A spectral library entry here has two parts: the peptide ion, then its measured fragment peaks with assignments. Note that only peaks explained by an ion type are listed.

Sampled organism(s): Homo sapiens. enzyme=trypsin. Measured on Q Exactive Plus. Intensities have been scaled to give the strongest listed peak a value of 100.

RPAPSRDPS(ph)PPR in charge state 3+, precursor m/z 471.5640
157.108 (8%) = y1-H2O
175.119 (10%) = y1
254.161 (3%) = b2
272.170 (3%) = y2
325.196 (4%) = b3
333.193 (6%) = b6^2
351.214 (3%) = y3-H2O
369.224 (27%) = y3
382.197 (11%) = b7-NH3^2
390.709 (67%) = b7^2
438.905 (100%) = precursor-H3PO4^3
473.745 (55%) = b9-H3PO4^2
535.298 (41%) = y5-H3PO4
579.802 (18%) = y11-H3PO4^2
624.306 (9%) = internal PAPSRD
Estimated probability: 0.99